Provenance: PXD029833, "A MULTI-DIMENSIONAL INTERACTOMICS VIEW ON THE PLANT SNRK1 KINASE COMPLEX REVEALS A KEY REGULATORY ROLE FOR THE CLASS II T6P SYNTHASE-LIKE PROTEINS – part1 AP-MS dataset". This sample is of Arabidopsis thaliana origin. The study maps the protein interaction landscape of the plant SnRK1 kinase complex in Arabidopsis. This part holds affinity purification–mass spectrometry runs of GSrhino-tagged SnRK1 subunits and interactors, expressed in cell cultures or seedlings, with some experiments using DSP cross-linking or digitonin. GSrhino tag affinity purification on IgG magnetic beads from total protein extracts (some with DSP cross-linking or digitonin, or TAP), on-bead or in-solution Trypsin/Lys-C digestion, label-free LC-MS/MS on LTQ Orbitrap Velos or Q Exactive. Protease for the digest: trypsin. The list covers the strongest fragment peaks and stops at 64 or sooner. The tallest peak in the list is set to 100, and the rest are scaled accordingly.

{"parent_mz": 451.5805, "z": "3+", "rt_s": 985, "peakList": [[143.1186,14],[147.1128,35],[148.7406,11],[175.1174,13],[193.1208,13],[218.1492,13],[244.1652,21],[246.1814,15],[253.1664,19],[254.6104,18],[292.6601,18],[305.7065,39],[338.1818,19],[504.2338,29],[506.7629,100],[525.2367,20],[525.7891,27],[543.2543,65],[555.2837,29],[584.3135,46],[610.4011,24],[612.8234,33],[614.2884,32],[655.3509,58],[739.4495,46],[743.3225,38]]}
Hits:
  ERQEAEIRPPK [near certain, 99%]
Modified residues: none
Molecular formula: C57H97N19O19
Calculated mass: 1351.7208 Da
Matched intensity: 60%
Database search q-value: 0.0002
Measured neutral mass: 1351.720 Da
Order taken from the database: E1-E4, I7-R8
Interpreted peaks: 147.1128 [y1] | 244.1652 [y2] | 305.7065 [y5²⁺] | 506.7629 [b8²⁺] | 525.2367 [b4-H2O] | 525.7891 [y9-NH3²⁺] | 543.2543 [b4] | 555.2837 [b9²⁺] | 610.4011 [y5] | 614.2884 [b5] | 739.4495 [y6] | 743.3225 [b6]